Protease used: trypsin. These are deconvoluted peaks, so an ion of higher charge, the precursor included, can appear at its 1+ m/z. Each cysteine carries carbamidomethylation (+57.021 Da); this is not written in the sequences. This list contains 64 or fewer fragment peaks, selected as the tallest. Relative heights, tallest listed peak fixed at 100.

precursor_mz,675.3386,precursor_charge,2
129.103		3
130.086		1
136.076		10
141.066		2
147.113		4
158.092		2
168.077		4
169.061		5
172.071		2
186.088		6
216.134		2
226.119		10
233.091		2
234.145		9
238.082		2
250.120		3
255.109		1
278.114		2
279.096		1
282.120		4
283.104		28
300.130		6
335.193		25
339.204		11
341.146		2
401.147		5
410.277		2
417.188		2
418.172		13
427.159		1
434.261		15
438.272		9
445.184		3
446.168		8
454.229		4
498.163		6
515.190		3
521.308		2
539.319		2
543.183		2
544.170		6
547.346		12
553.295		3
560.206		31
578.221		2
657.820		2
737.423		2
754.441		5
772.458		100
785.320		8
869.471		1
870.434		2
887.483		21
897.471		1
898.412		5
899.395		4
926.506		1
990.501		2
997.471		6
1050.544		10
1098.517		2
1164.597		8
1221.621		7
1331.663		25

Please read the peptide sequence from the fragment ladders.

The precursor ion (m/z 675.3386, charge 2+) has a neutral mass of 1348.663 Da.

y ions read from the C-terminal end; the starting point is water plus a proton (19.018):
y1 147.113: +128.095 = K
y2 234.145: +87.032 = S
y3 335.193: +101.048 = T
y4 434.261: +99.068 = V
y5 547.346: +113.085 = L/I
y7 772.458: +225.112 = a gap that may be P + Q (this step gives no order)
y8 887.483: +115.025 = D
y9 1050.544: +163.061 = Y
y10 1164.597: +114.053 = N
y11 1221.621: +57.024 = G
From the last y ion up to MH+: 128.05 = Q

b series, reading in from the N-terminus, initial value a proton (1.007):
b2 186.088: +185.081 = a gap that may be A + N, or G + Q (this step gives no order)
b3 300.130: +114.042 = N
b5 578.221: +278.091 = a gap that may be D + Y, or F + M, or M + M(+15.99) (this step gives no order)

Reading, N- to C-terminus: QGNYD[gap 225.112]LVTSK (unresolved stretches are given as masses). L is written for L/I.

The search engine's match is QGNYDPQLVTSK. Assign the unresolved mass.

PQ weighs 225.111, for the gap of 225.112.
The peptide's calculated mass is 1348.662 Da.

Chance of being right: 99%
Fragment matches: 772.46 = y_7; 560.21 = b_5-H2O; 283.10 = b_3-NH3; 335.19 = y_3; 887.48 = y_8; 434.26 = y_4; 547.35 = y_5; 339.20 = int(PQL); 1050.54 = y_9; 226.12 = int(PQ); 136.08 = imm(Y); 438.27 = int(PQLV); 234.15 = y_2; 785.32 = b_7-H2O; 1164.60 = y_10; 446.17 = b_4-NH3; 1221.62 = y_11; 186.09 = b_2; 300.13 = b_3; 997.47 = b_9-H2O; 898.41 = b_8-H2O; 754.44 = y_7-H2O; 169.06 = b_2-NH3; 147.11 = y_1; 899.40 = b_8-NH3; 168.08 = b_2-H2O; 454.23 = int(DPQL); 282.12 = b_3-H2O; 129.10 = y_1-H2O; 250.12 = int(NY-CO); 445.18 = b_4-H2O; 539.32 = int(PQLVT); 578.22 = b_5; 278.11 = int(NY); 158.09 = a_2; 216.13 = y_2-H2O; 341.15 = int(DPQ); 172.07 = int(GN); 1098.52 = b_10-H2O; 130.09 = y_1-NH3; 279.10 = int(YD); 869.47 = y_8-H2O